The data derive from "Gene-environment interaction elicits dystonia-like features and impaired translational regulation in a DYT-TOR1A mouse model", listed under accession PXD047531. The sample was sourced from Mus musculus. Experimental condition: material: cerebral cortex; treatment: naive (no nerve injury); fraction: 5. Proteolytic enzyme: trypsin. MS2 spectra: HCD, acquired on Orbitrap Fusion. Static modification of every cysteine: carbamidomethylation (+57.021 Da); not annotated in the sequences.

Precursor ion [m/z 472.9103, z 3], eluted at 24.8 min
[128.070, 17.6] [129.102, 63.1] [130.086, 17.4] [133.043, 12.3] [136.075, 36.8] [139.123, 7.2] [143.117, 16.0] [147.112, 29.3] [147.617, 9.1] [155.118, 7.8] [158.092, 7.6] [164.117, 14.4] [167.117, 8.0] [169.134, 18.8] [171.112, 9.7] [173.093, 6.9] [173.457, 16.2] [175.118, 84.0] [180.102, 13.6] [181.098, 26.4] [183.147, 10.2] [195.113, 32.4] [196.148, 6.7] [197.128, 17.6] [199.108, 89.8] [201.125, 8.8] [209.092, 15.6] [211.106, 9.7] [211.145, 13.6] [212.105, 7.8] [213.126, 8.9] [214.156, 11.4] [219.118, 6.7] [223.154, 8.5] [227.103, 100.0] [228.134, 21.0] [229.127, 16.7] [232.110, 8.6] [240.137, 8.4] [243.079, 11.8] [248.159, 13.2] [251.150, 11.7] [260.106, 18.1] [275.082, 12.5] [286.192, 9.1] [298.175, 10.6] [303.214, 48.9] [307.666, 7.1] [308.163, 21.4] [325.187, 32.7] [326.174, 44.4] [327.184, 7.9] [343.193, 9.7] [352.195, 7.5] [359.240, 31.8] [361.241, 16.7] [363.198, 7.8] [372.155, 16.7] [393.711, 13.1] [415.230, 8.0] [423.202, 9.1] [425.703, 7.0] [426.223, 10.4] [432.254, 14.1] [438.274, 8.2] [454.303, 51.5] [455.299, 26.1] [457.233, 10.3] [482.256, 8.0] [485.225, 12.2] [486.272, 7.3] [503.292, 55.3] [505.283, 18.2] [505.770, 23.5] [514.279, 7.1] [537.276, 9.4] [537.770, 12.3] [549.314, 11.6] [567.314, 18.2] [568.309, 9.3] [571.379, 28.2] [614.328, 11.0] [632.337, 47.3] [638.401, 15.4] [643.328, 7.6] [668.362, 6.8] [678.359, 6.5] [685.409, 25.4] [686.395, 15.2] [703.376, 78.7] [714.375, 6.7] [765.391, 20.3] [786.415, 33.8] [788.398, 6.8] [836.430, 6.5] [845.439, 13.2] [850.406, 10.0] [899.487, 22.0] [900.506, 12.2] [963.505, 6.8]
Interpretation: (+26)-EAVQLM(ox)AEAEKR
Certainty: 85%
Other candidates: another sequence or form (confidence 15%)
Modified residues: an acetaldehyde adduct on the N-terminus and oxidation on M6 | Monoisotopic mass: 1415.7079 Da | Error: +0.9 ppm | Protein: Beta-soluble NSF attachment protein (Napb, P28663) | Location: 9-20 | Organism: Mus musculus | Precursor neutral mass: 1415.709 Da | Residues whose order the peaks leave open: E1-A2
Identified fragments: 175.12 is y1 +R; 303.21 is y2 +K; 432.25 is y3 +E; 503.29 is y4 +A; 632.34 is y5 +E; 703.38 is y6 +A; 352.20 is y6++; 850.41 is y7 +M(ox); 425.70 is y7++; 963.51 is y8 +L; 482.26 is y8++; 227.10 is b2 +(+26)-EA; 326.17 is b3 +V; 567.31 is b5 +QL; 158.09 is y1-NH3; 286.19 is y2-NH3; 415.23 is y3-NH3; 486.27 is y4-NH3; 614.33 is y5-H2O; 307.67 is y5-H2O++; 786.42 is y7-CH4SO; 393.71 is y7-CH4SO++; 537.28 is y9-H2O++; 537.77 is y9-NH3++; 209.09 is b2-H2O; 308.16 is b3-H2O; 549.31 is b5-H2O; 128.07 is a1; 199.11 is a2; 298.18 is a3; 143.12 is internal-AV-CO; 171.11 is internal-AV; 228.13 is internal-VQ